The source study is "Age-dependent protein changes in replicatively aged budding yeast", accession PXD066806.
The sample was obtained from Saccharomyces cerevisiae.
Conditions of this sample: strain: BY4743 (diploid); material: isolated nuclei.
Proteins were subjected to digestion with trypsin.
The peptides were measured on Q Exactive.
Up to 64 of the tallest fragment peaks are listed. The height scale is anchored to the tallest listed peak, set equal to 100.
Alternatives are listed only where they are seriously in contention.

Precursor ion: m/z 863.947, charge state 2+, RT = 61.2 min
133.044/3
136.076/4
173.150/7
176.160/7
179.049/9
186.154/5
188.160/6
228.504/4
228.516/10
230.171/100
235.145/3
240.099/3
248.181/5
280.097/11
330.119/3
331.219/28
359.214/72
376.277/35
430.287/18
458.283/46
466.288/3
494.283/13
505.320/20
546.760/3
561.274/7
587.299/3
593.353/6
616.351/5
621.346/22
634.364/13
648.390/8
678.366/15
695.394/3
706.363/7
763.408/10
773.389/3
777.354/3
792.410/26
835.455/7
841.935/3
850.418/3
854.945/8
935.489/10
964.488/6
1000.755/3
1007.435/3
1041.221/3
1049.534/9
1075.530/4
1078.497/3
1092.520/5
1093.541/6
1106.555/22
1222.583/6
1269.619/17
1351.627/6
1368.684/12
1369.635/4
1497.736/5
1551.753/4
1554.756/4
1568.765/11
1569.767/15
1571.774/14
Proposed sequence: [TMT6plex]-EVYGNATEEEK[TMT6plex], almost certain
Chemical formula: C69[13C]8H121N15[15N]2O27; Cleavages seen: 9 of 10; Stretches of unproven order: A6-T7
Fragment assignments:
230.171  whole tag
359.214  b1
458.283  b2
376.277  y1
331.219  a1
792.410  b5
621.346  b3
1106.555  y8
505.320  y2
430.287  a2
1269.619  y9
678.366  b4
634.364  y3
1368.684  y10
935.489  y6
763.408  y4
1049.534  y7
854.945  p-H2O++
593.353  a3
1093.541  b8
964.488  b7
1222.583  b9
1351.627  b10
616.351  y3-H2O
136.076  imm Y
1075.530  b8-H2O